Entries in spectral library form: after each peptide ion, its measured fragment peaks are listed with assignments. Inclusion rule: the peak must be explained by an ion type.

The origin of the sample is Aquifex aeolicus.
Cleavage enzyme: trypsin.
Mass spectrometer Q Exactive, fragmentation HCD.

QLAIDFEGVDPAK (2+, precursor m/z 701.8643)
213.087	16	int. DP
214.155	63	a2
224.139	17	b2-H2O
242.150	39	b2
295.177	23	b3-H2O
296.159	15	b3-NH3
313.187	28	b3
315.203	100	y3
430.228	27	y4
523.286	15	b5-H2O
586.321	36	y6
692.862	44	precursor-H2O^2
715.364	33	y7
856.433	16	b8-H2O
862.427	41	y8
977.456	97	y9
1070.526	21	b10-H2O
1071.516	14	b10-NH3
1090.528	37	y10
1161.578	63	y11
P(correct): 99%

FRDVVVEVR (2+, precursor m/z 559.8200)
158.093	8	y1-NH3
175.119	36	y1
257.161	8	y2-NH3
274.188	100	y2
287.150	17	b2-NH3
304.177	9	b2
402.176	9	b3-NH3
419.202	7	b3
477.771	7	y8-NH3^2
502.300	6	y4
550.816	6	precursor-H2O^2
551.305	7	precursor-NH3^2
600.317	5	b5-NH3
601.366	10	y5
617.342	8	b5
698.395	5	b6-H2O
700.435	14	y6
716.408	17	b6
815.463	32	y7
817.462	20	a7
845.453	74	b7
916.524	7	a8
944.514	8	b8
P(correct): 99%

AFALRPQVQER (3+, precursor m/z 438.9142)
157.133	2	int. AL-CO
158.092	1	y1-NH3
175.119	6	y1
185.128	2	int. AL
191.118	32	a2
219.113	9	b2
341.230	3	int. ALR
378.703	2	y6^2
432.219	1	y3
456.756	3	y7^2
513.296	18	y8^2
531.289	1	y4
540.302	2	y9-NH3^2
548.815	100	y9^2
622.348	16	y10^2
756.400	12	y6
895.479	2	y7-NH3
P(correct): 99%

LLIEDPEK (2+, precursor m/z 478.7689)
199.180	89	a2
227.102	7	int. PE
227.175	31	b2
358.162	7	int. IED
373.207	82	y3
488.230	21	y4
599.266	7	y5-H2O
617.277	32	y5
730.361	100	y6
843.444	32	y7
P(correct): 99%